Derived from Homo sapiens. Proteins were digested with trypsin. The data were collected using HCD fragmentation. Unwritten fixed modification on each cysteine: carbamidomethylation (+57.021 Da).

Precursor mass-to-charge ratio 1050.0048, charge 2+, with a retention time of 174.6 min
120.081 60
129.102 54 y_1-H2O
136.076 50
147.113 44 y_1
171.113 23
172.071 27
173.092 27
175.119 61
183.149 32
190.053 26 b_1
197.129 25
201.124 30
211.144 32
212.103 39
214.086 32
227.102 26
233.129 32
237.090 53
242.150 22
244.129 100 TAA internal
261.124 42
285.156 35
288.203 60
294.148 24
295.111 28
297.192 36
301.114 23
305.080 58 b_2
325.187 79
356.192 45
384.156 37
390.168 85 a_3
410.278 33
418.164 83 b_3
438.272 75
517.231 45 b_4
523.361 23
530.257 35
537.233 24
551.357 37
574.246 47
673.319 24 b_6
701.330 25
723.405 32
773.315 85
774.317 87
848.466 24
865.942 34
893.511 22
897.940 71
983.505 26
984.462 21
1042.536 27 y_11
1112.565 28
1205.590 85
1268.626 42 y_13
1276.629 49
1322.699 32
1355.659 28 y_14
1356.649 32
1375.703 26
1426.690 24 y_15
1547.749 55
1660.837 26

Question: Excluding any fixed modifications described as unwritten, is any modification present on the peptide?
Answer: Yes, modified as follows: acetylation on the N-terminus and oxidation on M1.

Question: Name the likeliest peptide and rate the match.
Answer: [Acetyl]-M[Oxidation]DLVGVASPEPGTAAAWGPSK
Probability correct: 0.90

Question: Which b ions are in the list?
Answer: b1, b2, b3, b4 and b6.

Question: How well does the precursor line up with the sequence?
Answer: The mass error is -4.3 ppm, as the calculated m/z is 1050.0093.

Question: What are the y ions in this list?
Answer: y1, y11, y13, y14 and y15.

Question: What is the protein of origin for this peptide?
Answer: Serine/threonine-protein kinase RIO3 (RIOK3, O14730), residues 1 to 21.